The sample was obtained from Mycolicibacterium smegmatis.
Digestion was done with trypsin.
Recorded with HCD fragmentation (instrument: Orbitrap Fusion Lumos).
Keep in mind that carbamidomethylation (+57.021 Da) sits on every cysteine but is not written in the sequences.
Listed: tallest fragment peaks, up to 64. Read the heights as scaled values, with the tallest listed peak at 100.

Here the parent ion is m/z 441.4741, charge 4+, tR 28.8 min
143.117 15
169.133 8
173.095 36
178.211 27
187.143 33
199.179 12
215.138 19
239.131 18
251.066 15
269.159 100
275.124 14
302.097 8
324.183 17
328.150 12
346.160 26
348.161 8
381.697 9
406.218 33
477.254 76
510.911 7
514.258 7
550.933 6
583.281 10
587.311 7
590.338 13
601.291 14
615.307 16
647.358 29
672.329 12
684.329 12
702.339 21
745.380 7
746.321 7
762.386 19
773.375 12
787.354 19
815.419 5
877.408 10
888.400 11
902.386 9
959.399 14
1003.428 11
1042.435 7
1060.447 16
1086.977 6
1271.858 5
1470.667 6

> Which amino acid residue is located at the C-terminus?
It is leucine or isoleucine (L/I).

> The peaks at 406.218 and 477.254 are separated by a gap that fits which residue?
The difference is 71.036, which corresponds to alanine (A), residue mass 71.037.

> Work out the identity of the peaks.
187.143,a2
215.138,b2
239.131,y4++
269.159,y2
275.124,HH internal
302.097,ADD internal
324.183,y6++
346.160,AHH internal
381.697,y7++
406.218,y3
477.254,y4
514.258,LRDE internal
590.338,y5
647.358,y6
762.386,y7
815.419,b7
877.408,y8

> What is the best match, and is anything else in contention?
- LTLRDESADDGIAHHL (prob. 0.99)

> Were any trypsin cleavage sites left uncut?
1 found, after R4.

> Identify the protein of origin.
Probable M18 family aminopeptidase 2 (apeB, I7FLC6), residues 122 to 137.

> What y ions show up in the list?
y2, y3, y4, y5, y6, y7 and y8.